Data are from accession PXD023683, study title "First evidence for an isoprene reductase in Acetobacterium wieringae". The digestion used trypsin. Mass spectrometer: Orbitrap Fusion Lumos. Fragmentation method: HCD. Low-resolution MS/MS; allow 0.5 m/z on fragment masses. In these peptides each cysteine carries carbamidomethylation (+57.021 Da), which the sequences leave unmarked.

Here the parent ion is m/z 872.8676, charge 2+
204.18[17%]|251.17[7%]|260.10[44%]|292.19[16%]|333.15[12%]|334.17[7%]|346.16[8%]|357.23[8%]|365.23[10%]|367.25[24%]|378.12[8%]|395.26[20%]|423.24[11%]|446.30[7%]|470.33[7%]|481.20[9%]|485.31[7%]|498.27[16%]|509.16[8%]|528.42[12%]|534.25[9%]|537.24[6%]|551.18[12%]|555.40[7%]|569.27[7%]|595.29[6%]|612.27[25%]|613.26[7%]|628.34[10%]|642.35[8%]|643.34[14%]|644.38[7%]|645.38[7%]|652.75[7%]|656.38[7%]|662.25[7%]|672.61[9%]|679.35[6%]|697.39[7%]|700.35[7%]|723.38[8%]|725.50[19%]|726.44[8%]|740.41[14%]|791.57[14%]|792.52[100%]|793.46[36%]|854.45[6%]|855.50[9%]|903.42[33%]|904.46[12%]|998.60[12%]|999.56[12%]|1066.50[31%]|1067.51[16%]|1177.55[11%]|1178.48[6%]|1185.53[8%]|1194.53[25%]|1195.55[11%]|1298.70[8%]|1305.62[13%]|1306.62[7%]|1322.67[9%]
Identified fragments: 260.10: b(3) | 903.42: y(7) | 1066.50: y(8) | 1194.53: y(9) | 612.27: y(5) | 367.25: y(3) | 395.26: a(4) | 204.18: y(2) | 498.27: y(4) | 1067.51: y(8) iso1 | 740.41: y(6) | 1305.62: y(10)-NH3 | 904.46: y(7) iso1 | 551.18: b(5) | 1177.55: y(9)-NH3 | 1195.55: y(9) iso1 | 423.24: b(4) | 481.20: y(4)-NH3 | 1322.67: y(10) | 534.25: b(5)-NH3 | 723.38: y(6)-NH3 | 1306.62: y(10)-NH3 iso1 | 613.26: y(5) iso1 | 662.25: b(6)-NH3 | 679.35: b(6) | 595.29: y(5)-NH3 | 1178.48: y(9)-NH3 iso1
Likeliest peptide: SGDYQQYYQNMYGK - 0.99
Molecular formula: C77H105N19O26S
Error: +0.4 ppm
Cleavages seen: 10 of 13
Order not shown by the fragments: S1-D3, G13-K14